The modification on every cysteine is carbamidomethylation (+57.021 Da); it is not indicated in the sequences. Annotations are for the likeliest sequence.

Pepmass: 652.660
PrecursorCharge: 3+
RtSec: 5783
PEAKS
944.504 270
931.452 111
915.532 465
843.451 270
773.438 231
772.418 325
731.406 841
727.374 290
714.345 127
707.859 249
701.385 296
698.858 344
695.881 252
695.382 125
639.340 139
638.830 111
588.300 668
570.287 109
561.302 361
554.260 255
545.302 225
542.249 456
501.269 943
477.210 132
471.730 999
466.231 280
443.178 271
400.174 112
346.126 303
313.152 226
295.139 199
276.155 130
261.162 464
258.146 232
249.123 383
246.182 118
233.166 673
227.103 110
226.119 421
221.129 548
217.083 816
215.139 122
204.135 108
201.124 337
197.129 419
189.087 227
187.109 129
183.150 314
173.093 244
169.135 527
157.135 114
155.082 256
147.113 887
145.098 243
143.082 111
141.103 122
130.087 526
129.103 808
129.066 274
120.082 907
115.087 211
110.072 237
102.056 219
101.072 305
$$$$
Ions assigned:
mz,ion
501.27,y4
147.11,y1
217.08,b2
129.10,y1-H2O
588.30,y5
130.09,y1-NH3
542.25,b5
226.12,internal PGA
698.86,y15-H2O++
772.42,y7
101.07,imm Q
346.13,b3
701.39,y6
443.18,b4
843.45,y8
944.50,y9
707.86,y15++
258.15,y2-H2O
189.09,a2
313.15,internal SPQ
102.06,imm E
295.14,internal SPQ-H2O
276.16,y2
570.29,y5-H2O
Peptide call: TDEPVPGASSATAALSPQEK - 99%
Modifications: none
Molecular formula: C82H134N22O33
Matched intensity: 44%
Bond coverage: 12 of 19
From protein: Tensin-1 (TNS1, Q9HBL0)
Protein positions: 543-562
Taxon: Homo sapiens
Order not shown by the fragments: T1-D2, P6-A11, P17-Q18

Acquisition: Origin (species): Homo sapiens. The sample: method: Q Exactive, LC-MS/MS. Digestion of the proteins employed trypsin. Ions fragmented via HCD.